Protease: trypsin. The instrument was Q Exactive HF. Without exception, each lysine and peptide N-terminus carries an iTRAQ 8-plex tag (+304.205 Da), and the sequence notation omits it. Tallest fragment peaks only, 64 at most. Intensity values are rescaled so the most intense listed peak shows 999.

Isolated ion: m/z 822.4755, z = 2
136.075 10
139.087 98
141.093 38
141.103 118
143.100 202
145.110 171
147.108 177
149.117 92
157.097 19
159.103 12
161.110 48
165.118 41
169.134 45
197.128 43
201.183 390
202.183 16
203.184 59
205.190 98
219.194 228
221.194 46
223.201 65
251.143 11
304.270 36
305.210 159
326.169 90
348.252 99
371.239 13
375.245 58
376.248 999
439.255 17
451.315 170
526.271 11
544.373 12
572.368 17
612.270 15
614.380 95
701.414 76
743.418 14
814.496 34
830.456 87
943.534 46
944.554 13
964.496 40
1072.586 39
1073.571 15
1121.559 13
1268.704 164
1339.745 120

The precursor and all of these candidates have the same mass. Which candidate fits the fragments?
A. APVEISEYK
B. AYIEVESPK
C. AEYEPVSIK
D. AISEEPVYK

A

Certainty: confident, 99%
Assigned peaks: 136.08 Imm-Y, 169.13 int PV-CO, 197.13 int PV, 305.21 tag ion, 326.17 int PVE, 348.25 a1, 376.25 b1, 439.26 int PVEI, 451.32 y1, 544.37 a3, 572.37 b3, 614.38 y2, 701.41 b4, 743.42 y3, 814.50 b5, 830.46 y4, 943.53 y5, 1072.59 y6, 1268.70 y8